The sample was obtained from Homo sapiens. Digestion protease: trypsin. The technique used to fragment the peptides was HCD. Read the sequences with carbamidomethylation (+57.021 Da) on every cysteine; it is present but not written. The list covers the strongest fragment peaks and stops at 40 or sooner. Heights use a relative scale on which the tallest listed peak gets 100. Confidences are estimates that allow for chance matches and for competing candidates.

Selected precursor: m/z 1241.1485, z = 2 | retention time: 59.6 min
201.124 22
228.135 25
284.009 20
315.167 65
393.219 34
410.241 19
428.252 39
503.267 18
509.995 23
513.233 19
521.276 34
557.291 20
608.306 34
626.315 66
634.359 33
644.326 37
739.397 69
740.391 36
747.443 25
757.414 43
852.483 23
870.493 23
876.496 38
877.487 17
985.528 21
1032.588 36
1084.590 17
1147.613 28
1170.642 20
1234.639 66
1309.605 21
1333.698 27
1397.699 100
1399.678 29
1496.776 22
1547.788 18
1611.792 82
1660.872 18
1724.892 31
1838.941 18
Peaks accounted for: 393.219 -> y3 +M[+15.9949]VK, 521.276 -> y4 +Q, 634.359 -> y5 +L, 747.443 -> y6 +L, 876.496 -> y7 +E, 1032.588 -> y9 +GV, 1147.613 -> y10 +D, 1234.639 -> y11 +S, 1397.699 -> y12 +Y, 1496.776 -> y13 +V, 1611.792 -> y14 +D, 1724.892 -> y15 +I, 201.124 -> b2 +SI, 315.167 -> b3 +N, 428.252 -> b4 +L, 644.326 -> b6 +SE, 757.414 -> b7 +L, 870.493 -> b8 +I, 985.528 -> b9 +D, 1084.590 -> b10 +V, 503.267 -> y4-18, 1170.642 -> y11-64, 1333.698 -> y12-64, 410.241 -> b4-18, 626.315 -> b6-18, 739.397 -> b7-18, 740.391 -> b7-17, 852.483 -> b8-18, 228.135 -> IN internal
Proposed peptides:
1. SINLSELIDVYSDGVELLQM[+15.9949]VK	0.99
Modifications: oxidation on M20 | Molecular formula: C109H181N25O38S | Monoisotopic mass: 2480.2720 Da | Intensity explained: 82% | Bonds covered: 16 of 21 | Protein: Protein FAM234B (FAM234B, A2RU67) | Location: 370-391 | Species: Homo sapiens